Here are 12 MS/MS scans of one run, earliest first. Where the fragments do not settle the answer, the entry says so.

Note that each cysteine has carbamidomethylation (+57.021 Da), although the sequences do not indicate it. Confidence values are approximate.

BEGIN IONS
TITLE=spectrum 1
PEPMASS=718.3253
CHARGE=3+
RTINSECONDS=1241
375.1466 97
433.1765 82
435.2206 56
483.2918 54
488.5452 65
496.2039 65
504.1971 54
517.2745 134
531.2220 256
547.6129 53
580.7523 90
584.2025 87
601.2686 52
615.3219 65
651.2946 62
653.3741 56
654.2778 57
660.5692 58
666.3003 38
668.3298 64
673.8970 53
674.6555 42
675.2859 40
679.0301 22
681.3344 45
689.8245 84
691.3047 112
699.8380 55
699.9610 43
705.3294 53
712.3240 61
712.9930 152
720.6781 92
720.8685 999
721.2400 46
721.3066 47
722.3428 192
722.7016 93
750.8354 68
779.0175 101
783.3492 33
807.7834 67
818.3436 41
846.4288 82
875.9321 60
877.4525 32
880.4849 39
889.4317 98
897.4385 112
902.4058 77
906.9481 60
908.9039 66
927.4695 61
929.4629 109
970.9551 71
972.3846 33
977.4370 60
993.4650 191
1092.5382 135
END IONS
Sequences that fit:
1. AQHESQHGDAVM(+15.99)ESIVNER (fairly high)
Modified residues: oxidation on M12; Precursor error: -2.9 ppm; Precursor neutral mass: 2151.954 Da
Annotated peaks: 531.2220 -> b10++, 993.4650 -> y8+, 1092.5382 -> y9+, 517.2745 -> y4+, 929.4629 -> y8-CH4SO+, 580.7523 -> b11++, 433.1765 -> internal DAVM(+15.99), 846.4288 -> y7+, 908.9039 -> y16++, 712.3240 -> prec-H2O+++, 977.4370 -> y17++, 654.2778 -> b12++, 818.3436 -> b7+, 972.3846 -> b9-H2O+

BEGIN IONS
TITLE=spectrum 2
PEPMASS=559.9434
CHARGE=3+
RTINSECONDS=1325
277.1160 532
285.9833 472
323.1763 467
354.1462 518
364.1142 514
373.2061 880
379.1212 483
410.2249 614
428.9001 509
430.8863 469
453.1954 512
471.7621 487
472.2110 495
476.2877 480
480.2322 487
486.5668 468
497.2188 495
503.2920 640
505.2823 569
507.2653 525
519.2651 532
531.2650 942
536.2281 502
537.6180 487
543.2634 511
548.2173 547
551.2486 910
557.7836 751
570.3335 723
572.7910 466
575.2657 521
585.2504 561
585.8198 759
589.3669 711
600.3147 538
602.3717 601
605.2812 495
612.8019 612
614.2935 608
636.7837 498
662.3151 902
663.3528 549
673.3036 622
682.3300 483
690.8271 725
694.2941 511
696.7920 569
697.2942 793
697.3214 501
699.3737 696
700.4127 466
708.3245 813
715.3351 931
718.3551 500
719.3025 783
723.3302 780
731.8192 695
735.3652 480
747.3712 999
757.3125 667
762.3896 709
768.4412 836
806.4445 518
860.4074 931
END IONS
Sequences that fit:
1. SPLGHEDHSEITVTR (fairly high)
Modified residues: none; Precursor error: -2.0 ppm; Precursor neutral mass: 1676.808 Da
Annotated peaks: 747.3712 -> y13++, 662.3151 -> y11++, 690.8271 -> y12++, 589.3669 -> y5+, 536.2281 -> b10-H2O++, 471.7621 -> y8++, 476.2877 -> y4+, 700.4127 -> y6-H2O+

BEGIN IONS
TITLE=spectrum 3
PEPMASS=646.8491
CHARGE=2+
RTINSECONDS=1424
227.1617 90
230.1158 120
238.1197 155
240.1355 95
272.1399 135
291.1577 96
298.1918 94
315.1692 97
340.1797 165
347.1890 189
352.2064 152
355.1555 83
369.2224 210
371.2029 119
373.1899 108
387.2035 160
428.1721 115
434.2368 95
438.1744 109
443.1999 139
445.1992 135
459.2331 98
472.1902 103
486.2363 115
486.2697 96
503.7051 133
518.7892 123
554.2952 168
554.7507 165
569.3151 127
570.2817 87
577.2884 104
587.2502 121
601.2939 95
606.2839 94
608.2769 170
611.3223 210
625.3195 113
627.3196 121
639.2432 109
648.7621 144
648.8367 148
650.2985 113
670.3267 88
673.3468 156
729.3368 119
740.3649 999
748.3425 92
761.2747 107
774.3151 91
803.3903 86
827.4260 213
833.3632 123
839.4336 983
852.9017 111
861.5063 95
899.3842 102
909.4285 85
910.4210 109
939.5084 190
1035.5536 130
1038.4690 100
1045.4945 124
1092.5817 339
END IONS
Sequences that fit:
1. VTGPVVENQPPR (high)
Modified residues: none; Precursor error: -3.7 ppm; Precursor neutral mass: 1291.684 Da
Annotated peaks: 740.3649 -> y6+, 839.4336 -> y7+, 1092.5817 -> y10+, 369.2224 -> y3+, 611.3223 -> y5+, 1035.5536 -> y9+, 240.1355 -> b3-H2O+

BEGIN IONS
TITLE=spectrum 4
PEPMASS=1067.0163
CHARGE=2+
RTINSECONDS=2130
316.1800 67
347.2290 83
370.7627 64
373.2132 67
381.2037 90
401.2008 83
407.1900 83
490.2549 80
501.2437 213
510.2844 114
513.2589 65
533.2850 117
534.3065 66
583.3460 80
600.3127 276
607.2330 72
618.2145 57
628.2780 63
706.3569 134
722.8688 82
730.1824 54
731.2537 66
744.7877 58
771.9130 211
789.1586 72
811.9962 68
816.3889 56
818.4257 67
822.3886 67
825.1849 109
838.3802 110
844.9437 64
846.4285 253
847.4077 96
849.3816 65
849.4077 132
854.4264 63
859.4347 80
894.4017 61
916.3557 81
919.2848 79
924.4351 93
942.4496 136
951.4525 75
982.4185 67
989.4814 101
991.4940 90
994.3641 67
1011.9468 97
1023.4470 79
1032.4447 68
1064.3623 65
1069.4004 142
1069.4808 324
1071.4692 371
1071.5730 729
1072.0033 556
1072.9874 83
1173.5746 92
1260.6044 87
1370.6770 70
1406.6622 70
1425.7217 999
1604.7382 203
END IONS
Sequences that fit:
1. TLNSISEQSPSGNEDQVSLK (fairly high)
Modified residues: none; Precursor error: -2.5 ppm; Precursor neutral mass: 2132.018 Da
Annotated peaks: 1604.7382 -> y15+, 942.4496 -> b9-H2O+, 989.4814 -> y9+, 1173.5746 -> y11+, 1260.6044 -> y12+, 347.2290 -> y3+, 818.4257 -> y7+

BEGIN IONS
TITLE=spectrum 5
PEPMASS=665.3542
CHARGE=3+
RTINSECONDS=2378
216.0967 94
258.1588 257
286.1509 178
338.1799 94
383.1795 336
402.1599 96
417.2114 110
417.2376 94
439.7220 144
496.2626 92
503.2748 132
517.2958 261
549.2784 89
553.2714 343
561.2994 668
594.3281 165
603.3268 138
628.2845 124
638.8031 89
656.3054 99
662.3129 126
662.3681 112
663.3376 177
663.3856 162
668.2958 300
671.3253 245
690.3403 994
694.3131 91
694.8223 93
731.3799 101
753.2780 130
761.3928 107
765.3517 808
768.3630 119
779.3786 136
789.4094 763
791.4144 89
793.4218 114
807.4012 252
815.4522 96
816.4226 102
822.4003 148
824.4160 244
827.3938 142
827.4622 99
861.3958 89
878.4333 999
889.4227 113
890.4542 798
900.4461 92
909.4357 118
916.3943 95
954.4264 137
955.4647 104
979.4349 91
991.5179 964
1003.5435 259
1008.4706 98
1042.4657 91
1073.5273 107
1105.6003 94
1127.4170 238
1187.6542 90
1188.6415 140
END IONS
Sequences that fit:
1. AVAEHGELALITVEGSQAAK (fairly high)
Modified residues: none; Precursor error: -3.6 ppm; Precursor neutral mass: 1993.041 Da
Annotated peaks: 878.4333 -> b9+, 690.3403 -> y7+, 991.5179 -> b10+, 890.4542 -> y9+, 789.4094 -> y8+, 561.2994 -> y6+, 1003.5435 -> y10+, 807.4012 -> b8+, 594.3281 -> y12++, 439.7220 -> b9++, 603.3268 -> b12++, 402.1599 -> internal EGSQ, 417.2376 -> y4+, 216.0967 -> internal SQ, 496.2626 -> b10++, 694.3131 -> b7+, 1187.6542 -> y12+

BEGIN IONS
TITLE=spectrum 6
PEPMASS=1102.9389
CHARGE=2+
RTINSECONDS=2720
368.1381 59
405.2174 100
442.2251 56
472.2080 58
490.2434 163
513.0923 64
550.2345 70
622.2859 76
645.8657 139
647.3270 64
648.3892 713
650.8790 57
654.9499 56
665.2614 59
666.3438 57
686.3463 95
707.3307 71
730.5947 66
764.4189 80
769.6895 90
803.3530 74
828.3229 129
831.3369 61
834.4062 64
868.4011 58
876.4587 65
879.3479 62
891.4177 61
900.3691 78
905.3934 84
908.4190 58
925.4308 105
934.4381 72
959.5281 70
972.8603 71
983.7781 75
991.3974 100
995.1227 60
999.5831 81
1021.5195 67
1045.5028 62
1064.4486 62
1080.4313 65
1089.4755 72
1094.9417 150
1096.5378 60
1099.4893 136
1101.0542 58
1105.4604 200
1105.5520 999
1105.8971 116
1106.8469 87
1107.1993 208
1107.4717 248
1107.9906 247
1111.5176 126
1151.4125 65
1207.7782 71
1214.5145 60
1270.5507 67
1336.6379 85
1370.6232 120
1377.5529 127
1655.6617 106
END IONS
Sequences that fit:
1. LFECDYYCEGDENYVTK (fairly high)
Modified residues: only the fixed ones; Precursor error: -3.7 ppm; Precursor neutral mass: 2203.863 Da
Annotated peaks: 828.3229 -> b6+, 1377.5529 -> y11+, 1655.6617 -> y13+, 925.4308 -> y8+, 991.3974 -> b7+, 972.8603 -> y15++, 550.2345 -> b4+, 1151.4125 -> b8+, 1214.5145 -> y10+, 665.2614 -> b5+, 868.4011 -> y7+

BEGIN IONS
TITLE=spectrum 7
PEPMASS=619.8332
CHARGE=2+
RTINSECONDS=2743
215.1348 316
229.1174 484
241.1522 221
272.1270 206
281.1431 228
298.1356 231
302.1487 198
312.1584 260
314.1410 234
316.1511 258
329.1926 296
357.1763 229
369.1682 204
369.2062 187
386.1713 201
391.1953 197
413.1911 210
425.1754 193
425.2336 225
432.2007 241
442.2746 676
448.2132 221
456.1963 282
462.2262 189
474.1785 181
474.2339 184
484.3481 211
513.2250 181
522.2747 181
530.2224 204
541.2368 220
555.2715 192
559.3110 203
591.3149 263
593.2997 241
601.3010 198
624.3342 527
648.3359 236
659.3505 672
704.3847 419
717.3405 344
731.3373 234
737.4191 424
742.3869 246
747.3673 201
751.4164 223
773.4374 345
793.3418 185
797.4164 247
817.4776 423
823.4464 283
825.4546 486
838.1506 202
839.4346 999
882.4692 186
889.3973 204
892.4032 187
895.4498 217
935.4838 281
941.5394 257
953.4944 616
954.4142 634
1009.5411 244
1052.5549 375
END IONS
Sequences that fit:
1. SVVESIGSFVSK (fairly high)
Modified residues: none; Precursor error: -2.9 ppm; Precursor neutral mass: 1237.652 Da
Annotated peaks: 953.4944 -> y9+, 624.3342 -> y6+, 737.4191 -> y7+, 1052.5549 -> y10+, 935.4838 -> y9-H2O+

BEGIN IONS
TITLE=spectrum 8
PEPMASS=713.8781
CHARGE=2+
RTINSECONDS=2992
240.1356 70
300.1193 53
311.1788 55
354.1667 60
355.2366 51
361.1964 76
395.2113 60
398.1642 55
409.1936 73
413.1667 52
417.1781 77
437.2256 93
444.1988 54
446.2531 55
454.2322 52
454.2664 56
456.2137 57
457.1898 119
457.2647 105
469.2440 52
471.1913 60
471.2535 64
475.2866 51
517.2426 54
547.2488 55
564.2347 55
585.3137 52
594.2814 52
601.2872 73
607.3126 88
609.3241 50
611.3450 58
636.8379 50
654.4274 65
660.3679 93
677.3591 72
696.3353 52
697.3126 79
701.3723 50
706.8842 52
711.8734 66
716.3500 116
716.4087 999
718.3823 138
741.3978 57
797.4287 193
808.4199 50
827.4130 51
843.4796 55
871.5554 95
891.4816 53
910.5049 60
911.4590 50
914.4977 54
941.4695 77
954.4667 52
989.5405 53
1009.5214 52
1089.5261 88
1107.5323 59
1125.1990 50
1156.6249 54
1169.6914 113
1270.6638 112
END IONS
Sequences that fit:
1. GVTAGMIHWLVDK (fairly high)
Modified residues: none; Precursor error: -1.5 ppm; Precursor neutral mass: 1425.742 Da
Annotated peaks: 797.4287 -> y6+, 1270.6638 -> y11+, 457.2647 -> y4-NH3+, 660.3679 -> y5+, 240.1356 -> b3-H2O+, 910.5049 -> y7+, 517.2426 -> b6+, 585.3137 -> y10++

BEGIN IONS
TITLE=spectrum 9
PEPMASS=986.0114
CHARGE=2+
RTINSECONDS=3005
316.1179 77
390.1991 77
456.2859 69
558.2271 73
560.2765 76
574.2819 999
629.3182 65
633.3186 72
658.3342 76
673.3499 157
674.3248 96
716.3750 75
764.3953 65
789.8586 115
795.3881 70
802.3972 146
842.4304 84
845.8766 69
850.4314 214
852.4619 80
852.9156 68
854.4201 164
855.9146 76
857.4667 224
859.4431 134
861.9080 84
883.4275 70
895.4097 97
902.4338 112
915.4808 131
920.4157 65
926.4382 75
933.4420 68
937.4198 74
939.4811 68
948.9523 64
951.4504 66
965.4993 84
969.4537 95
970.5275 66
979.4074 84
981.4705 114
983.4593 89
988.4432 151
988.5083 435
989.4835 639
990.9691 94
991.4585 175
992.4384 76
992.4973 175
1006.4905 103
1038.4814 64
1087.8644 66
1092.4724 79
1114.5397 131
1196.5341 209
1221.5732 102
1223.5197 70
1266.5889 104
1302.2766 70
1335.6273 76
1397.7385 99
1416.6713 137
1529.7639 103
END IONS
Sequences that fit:
1. AVVTAICNNILEVPSDQK (fairly high)
Modified residues: only the fixed ones; Precursor error: -3.1 ppm; Precursor neutral mass: 1970.008 Da
Annotated peaks: 574.2819 -> y5+, 673.3499 -> y6+, 802.3972 -> y7+, 1416.6713 -> y12+, 915.4808 -> y8+, 1529.7639 -> y13+, 1397.7385 -> b13+, 842.4304 -> y15-H2O++, 390.1991 -> y3+, 926.4382 -> b9-NH3+

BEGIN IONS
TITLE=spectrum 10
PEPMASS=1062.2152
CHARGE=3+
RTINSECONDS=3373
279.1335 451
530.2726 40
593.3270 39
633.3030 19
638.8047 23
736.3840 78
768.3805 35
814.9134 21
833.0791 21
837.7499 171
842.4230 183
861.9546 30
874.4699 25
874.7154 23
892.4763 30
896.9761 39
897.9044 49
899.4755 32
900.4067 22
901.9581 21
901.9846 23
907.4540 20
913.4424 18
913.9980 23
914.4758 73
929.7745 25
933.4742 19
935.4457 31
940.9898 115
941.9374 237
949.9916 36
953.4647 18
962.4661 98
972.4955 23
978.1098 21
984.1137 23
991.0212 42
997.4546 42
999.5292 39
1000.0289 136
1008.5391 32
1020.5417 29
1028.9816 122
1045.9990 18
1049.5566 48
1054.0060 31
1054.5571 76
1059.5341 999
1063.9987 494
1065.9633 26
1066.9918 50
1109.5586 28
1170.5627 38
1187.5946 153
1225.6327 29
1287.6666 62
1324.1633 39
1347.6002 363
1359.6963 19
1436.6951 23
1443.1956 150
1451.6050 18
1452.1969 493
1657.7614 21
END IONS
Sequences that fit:
1. LSIGPPHPDPIVETSSLSAVQPPEPTYDLK (low)
Precursor neutral mass: 3183.624 Da
Annotated peaks: 1059.5341 -> y9+, 1187.5946 -> y10+, 940.9898 -> b19-H2O++, 962.4661 -> y8+, 736.3840 -> y6+, 1054.5571 -> b21-H2O++, 914.4758 -> b9+, 530.2726 -> y9++, 1324.1633 -> b26++, 999.5292 -> b20++, 1170.5627 -> y10-NH3+, 949.9916 -> b19++, 861.9546 -> b17-H2O++, 972.4955 -> y18-H2O++

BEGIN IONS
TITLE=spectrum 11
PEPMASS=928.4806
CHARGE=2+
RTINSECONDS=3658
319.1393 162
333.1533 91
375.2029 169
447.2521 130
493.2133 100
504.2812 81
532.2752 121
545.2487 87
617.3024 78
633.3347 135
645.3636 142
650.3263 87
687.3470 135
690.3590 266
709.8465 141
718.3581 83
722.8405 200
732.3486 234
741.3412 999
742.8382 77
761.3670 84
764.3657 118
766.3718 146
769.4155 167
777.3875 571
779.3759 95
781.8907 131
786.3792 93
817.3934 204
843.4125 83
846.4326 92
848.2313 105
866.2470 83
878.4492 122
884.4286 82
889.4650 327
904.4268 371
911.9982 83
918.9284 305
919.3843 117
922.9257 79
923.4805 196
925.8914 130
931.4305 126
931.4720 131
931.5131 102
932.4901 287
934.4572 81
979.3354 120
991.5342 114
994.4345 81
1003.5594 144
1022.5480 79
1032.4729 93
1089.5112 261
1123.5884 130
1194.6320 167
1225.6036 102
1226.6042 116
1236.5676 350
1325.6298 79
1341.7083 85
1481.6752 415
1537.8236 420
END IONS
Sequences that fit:
1. NGFPVFATVVEANYVTK (fairly high)
Modified residues: none; Precursor error: -2.7 ppm; Precursor neutral mass: 1854.947 Da
Annotated peaks: 1537.8236 -> y14+, 817.3934 -> b8-NH3+, 923.4805 -> y8+, 769.4155 -> y14++, 1194.6320 -> y11+, 319.1393 -> b3+, 1123.5884 -> y10+, 1341.7083 -> y12+, 1022.5480 -> y9+

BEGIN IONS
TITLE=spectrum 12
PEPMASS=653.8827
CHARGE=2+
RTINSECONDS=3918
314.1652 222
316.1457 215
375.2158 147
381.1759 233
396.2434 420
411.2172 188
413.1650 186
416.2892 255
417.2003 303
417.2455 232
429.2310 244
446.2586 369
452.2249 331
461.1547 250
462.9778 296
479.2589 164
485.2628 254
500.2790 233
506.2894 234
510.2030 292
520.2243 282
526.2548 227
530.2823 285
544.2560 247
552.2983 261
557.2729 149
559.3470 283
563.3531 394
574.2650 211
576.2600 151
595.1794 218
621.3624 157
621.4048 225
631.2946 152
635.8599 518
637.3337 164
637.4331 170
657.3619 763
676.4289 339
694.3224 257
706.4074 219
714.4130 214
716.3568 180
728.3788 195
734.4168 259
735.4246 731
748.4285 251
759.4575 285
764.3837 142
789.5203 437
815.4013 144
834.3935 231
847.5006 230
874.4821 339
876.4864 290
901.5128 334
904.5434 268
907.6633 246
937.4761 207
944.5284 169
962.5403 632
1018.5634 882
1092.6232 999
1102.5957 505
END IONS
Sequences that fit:
1. TLSTDILFGLVK (fairly high)
Modified residues: none; Precursor error: -2.7 ppm; Precursor neutral mass: 1305.751 Da
Annotated peaks: 1092.6232 -> y10+, 789.5203 -> y7+, 563.3531 -> y5+, 676.4289 -> y6+, 904.5434 -> y8+, 416.2892 -> y4+

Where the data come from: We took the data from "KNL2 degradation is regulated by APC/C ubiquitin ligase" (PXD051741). The sample material stems from Arabidopsis thaliana. Conditions of this sample: extract: IgG bead affinity purification, in-gel tryptic digest. Enzyme used for proteolysis: trypsin. Source instrument: maXis.